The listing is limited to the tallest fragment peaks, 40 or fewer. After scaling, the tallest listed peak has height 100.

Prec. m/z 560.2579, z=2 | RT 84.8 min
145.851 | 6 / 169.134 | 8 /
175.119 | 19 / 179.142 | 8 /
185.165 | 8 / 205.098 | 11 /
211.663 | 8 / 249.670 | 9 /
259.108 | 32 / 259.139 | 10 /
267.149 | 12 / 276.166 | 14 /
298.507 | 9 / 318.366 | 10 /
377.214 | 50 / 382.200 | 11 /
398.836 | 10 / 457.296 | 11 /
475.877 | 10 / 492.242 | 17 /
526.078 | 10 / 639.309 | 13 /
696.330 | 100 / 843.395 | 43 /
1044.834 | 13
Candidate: (ac)-SFFGFDTTR [99%]
Calculated mass: 1118.5033 Da
Precursor error: -1.8 ppm
Matched intensity: 68%
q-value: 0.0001
Source protein: DNA topoisomerase 2-associated protein pat1 (MMYC01_203940, A0A175WAJ8)
Residues: 2-10
Organism: Madurella mycetomatis
Peak identities: 175.119 y1, 205.098 int. FG, 259.108 b2-H2O, 259.139 y2-NH3, 276.166 y2, 377.214 y3, 492.242 y4, 639.309 y5, 696.330 y6, 843.395 y7

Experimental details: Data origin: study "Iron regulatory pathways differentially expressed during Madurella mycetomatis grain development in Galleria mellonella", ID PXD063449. Organism: Madurella mycetomatis. Sample conditions: strain: MM55; material: mycelia; treatment: iron limitation; time: 7 days; medium: iron-deplete yeast nitrogen base with glucose and glutamine, pH 6.5; extract: SDS lysate, FASP tryptic digest. The protease here was trypsin. Peptides were fragmented with HCD and the spectra were recorded on Q Exactive.